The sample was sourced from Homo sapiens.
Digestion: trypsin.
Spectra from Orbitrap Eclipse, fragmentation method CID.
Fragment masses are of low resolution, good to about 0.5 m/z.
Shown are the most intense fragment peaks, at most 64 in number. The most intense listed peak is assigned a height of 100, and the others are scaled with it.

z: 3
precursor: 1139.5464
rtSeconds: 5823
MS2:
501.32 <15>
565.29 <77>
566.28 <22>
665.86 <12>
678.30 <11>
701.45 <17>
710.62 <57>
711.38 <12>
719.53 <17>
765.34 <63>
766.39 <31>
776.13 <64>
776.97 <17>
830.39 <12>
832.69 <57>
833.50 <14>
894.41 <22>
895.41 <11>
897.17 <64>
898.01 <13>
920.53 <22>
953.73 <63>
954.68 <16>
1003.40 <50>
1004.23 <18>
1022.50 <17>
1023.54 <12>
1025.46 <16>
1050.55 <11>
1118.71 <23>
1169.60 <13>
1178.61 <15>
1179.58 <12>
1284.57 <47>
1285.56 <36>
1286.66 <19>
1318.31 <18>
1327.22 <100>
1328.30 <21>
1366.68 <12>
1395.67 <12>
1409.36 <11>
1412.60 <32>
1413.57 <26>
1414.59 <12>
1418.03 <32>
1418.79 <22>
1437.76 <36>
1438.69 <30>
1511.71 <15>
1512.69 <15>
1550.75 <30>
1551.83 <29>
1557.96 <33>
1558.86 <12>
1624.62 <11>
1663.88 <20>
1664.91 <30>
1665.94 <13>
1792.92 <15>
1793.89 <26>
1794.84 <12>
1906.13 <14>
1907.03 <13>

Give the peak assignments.
y4: 565.29
y4 iso1: 566.28
y5: 678.30
b10^2: 719.53
y6: 765.34
y6 iso1: 766.39
b11^2: 776.13
b12^2: 832.69
y7: 894.41
y7 iso1: 895.41
b13^2: 897.17
b5: 920.53
b14^2: 953.73
b15^2: 1003.40
y8: 1022.50
y8 iso1: 1023.54
y9: 1169.60
b7: 1178.61
b7 iso1: 1179.58
y10: 1284.57
y10 iso1: 1285.56
b9: 1366.68
y11: 1412.60
y11 iso1: 1413.57
b22-18^2: 1418.03
b10: 1437.76
b10 iso1: 1438.69
y12: 1511.71
y12 iso1: 1512.69
b11: 1550.75
b11 iso1: 1551.83
y13: 1624.62
b12: 1663.88
b13: 1792.92
b14: 1906.13
b14 iso1: 1907.03

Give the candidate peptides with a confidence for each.
[TMTpro]-DLC[Carbamidomethyl]QVEESTALLELVQDM[Oxidation]QESINM[Oxidation]ER (confidence 99%)

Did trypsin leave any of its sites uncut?
Missed cleavages: none.

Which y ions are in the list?
y4, y5, y6, y7, y8, y9, y10, y11, y12 and y13.

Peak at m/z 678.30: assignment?
What appears at m/z 678.30 is y5, namely the last 5 residues (INMER), charge 1+.

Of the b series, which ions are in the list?
b5, b7, b9, b10, b11, b12, b13, b14 and b15.